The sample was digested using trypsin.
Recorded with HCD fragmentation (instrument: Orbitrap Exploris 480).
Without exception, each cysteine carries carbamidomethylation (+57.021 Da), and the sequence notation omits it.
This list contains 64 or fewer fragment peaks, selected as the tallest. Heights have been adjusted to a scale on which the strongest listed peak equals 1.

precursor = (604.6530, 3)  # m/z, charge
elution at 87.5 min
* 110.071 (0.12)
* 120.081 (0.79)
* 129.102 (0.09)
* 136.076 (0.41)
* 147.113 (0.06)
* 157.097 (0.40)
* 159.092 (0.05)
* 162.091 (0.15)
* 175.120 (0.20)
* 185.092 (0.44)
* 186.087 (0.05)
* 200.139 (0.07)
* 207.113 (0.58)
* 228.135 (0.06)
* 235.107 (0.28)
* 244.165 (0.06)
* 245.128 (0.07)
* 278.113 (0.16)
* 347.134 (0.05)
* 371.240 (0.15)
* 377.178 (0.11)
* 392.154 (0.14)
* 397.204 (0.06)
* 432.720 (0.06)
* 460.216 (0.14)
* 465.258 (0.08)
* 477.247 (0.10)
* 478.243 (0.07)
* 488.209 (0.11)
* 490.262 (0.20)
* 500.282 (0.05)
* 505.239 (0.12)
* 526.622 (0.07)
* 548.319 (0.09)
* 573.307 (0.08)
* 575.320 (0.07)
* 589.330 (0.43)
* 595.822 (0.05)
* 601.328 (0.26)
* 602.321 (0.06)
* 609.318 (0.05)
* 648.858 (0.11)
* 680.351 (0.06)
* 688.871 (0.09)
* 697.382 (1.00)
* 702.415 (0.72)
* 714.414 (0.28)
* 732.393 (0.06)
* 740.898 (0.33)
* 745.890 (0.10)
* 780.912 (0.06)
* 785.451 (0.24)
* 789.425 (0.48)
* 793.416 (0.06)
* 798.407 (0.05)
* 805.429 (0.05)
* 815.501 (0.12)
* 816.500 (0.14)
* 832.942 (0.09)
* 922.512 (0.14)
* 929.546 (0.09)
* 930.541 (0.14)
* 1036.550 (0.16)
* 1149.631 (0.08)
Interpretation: FSPSPFLNHAITEPVR
Confidence: 0.99
Modified residues: none | Theoretical neutral mass: 1810.9366 Da | Share of listed intensity explained: 61% | Bonds covered: 14 of 15
Interpreted peaks:
* 110.071 (0.12) Imm-H
* 120.081 (0.79) Imm-F
* 129.102 (0.09) unassigned
* 136.076 (0.41) unassigned
* 147.113 (0.06) unassigned
* 157.097 (0.40) int SP-CO
* 159.092 (0.05) unassigned
* 162.091 (0.15) unassigned
* 175.120 (0.20) y(1)
* 185.092 (0.44) int SP
* 186.087 (0.05) unassigned
* 200.139 (0.07) int LN-CO
* 207.113 (0.58) a(2)
* 228.135 (0.06) int LN
* 235.107 (0.28) b(2)
* 244.165 (0.06) unassigned
* 245.128 (0.07) int PF
* 278.113 (0.16) unassigned
* 347.134 (0.05) unassigned
* 371.240 (0.15) y(3)
* 377.178 (0.11) unassigned
* 392.154 (0.14) unassigned
* 397.204 (0.06) unassigned
* 432.720 (0.06) unassigned
* 460.216 (0.14) unassigned
* 465.258 (0.08) unassigned
* 477.247 (0.10) unassigned
* 478.243 (0.07) unassigned
* 488.209 (0.11) unassigned
* 490.262 (0.20) unassigned
* 500.282 (0.05) y(4)
* 505.239 (0.12) unassigned
* 526.622 (0.07) y(14)^3+
* 548.319 (0.09) unassigned
* 573.307 (0.08) unassigned
* 575.320 (0.07) y(10)^2+
* 589.330 (0.43) unassigned
* 595.822 (0.05) unassigned
* 601.328 (0.26) y(5)
* 602.321 (0.06) unassigned
* 609.318 (0.05) int PFLNH
* 648.858 (0.11) y(11)^2+
* 680.351 (0.06) int PFLNHA
* 688.871 (0.09) y(12)-NH3^2+
* 697.382 (1.00) y(12)^2+
* 702.415 (0.72) unassigned
* 714.414 (0.28) y(6)
* 732.393 (0.06) y(13)-NH3^2+
* 740.898 (0.33) y(13)^2+
* 745.890 (0.10) unassigned
* 780.912 (0.06) y(14)-NH3^2+
* 785.451 (0.24) y(7)
* 789.425 (0.48) y(14)^2+
* 793.416 (0.06) unassigned
* 798.407 (0.05) unassigned
* 805.429 (0.05) unassigned
* 815.501 (0.12) unassigned
* 816.500 (0.14) unassigned
* 832.942 (0.09) y(15)^2+
* 922.512 (0.14) y(8)
* 929.546 (0.09) unassigned
* 930.541 (0.14) unassigned
* 1036.550 (0.16) y(9)
* 1149.631 (0.08) y(10)
Looks chimeric with: GGYNIIVLSDR (2+, m/z 603.83): b(3) 278.113, y(3) 377.178, b(4) 392.154, y(4) 490.262, b(5) 505.239, y(5) 589.330, y(6) 702.415, y(7) 815.501, y(8) 929.546